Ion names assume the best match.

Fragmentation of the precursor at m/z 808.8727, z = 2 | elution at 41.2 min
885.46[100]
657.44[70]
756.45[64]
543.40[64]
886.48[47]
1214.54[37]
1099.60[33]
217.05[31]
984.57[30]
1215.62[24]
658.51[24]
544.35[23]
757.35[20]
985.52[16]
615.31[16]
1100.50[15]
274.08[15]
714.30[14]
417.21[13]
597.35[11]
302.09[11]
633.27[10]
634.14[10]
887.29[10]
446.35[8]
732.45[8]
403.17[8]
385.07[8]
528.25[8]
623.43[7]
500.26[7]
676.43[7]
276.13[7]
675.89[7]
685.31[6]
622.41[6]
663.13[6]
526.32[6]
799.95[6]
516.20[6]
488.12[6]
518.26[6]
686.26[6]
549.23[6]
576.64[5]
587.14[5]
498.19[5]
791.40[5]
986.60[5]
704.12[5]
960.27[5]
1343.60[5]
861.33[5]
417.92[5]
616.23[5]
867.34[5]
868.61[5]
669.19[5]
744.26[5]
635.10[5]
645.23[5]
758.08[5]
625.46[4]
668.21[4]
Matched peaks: 276.13 (y2 +TR), 446.35 (y4 +GL), 543.40 (y5 +P), 657.44 (y6 +N), 756.45 (y7 +V), 885.46 (y8 +E), 984.57 (y9 +V), 1099.60 (y10 +D), 1214.54 (y11 +D), 1343.60 (y12 +E), 217.05 (b2 +SE), 274.08 (b3 +G), 403.17 (b4 +E), 518.26 (b5 +D), 633.27 (b6 +D), 732.45 (b7 +V), 861.33 (b8 +E), 960.27 (b9 +V), 526.32 (y5-NH3), 385.07 (b4-H2O), 500.26 (b5-H2O), 615.31 (b6-H2O), 714.30 (b7-H2O), 799.95 (p-H2O²⁺), 544.35 (y5 isotope), 658.51 (y6 isotope), 757.35 (y7 isotope), 886.48 (y8 isotope), 985.52 (y9 isotope), 1100.50 (y10 isotope), 1215.62 (y11 isotope)
First choice: SEGEDDVEVNPGLTR (0.99)
Modifications: none
Chemical formula: C65H105N19O29
Matched intensity: 78%
Bonds covered: 11 of 14
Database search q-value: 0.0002
Precursor neutral mass: 1615.731 Da
Peptide ends: one end was not made by the enzyme

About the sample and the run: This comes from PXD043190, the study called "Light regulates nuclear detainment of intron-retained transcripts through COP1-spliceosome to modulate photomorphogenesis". Species sampled: Arabidopsis thaliana. Protease used: trypsin. These are HCD spectra acquired on Orbitrap Fusion. MS2 resolution: low (0.5 m/z tolerance).